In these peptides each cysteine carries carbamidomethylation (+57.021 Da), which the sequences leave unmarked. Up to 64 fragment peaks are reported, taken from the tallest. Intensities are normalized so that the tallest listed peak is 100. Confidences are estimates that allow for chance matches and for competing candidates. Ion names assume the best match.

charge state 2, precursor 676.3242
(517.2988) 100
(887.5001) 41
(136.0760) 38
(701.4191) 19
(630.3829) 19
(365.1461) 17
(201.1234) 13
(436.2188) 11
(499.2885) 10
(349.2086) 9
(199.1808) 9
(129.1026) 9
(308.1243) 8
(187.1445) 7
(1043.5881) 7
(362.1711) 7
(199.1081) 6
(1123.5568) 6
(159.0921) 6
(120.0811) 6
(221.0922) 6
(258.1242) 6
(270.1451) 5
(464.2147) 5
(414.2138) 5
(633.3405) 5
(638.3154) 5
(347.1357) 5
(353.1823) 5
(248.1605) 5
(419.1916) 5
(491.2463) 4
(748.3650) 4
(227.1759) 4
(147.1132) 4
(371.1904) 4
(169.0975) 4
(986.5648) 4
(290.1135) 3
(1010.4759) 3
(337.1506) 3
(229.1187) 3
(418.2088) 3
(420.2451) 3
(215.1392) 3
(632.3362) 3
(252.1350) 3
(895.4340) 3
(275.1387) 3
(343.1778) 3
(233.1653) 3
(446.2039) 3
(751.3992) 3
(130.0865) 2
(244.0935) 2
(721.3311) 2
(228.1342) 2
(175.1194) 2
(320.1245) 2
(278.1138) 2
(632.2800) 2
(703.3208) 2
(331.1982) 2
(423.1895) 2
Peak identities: a2 at 201.1234, y1-H2O at 129.1026, immonium F at 120.0811, y5 at 638.3154, y4 at 491.2463, y1 at 147.1132, b2 at 229.1187, y6 at 751.3992, y1-NH3 at 130.0865
Putative peptide: DIENEIFSEQK
ID confidence: 0.90
Molecular formula: C58H90N14O23
Backbone bonds with an ion: 5 of 10
From protein: Chromosome partition protein Smc (smc, A0A0B7GWL8)
Residues whose order the peaks leave open: D1-I2, E3-E5, S8-Q10
Probable co-eluting peptide: SGYGVWAIPATTK/2 at m/z 675.86, with y2 at 248.1605, b3 at 308.1243, y3 at 349.2086, b4 at 365.1461, y4 at 420.2451, b5 at 464.2147, y5 at 517.2988, y6 at 630.3829, y7 at 701.4191, b7 at 721.3311, y8 at 887.5001, y9 at 986.5648, y10 at 1043.5881

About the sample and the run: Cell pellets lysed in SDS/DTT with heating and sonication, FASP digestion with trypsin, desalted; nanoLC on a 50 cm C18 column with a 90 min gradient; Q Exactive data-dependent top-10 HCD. Conditions of this sample: organism: Treponema phagedenis; material: cell pellet. Protease used: trypsin. The measurements were made on Q Exactive.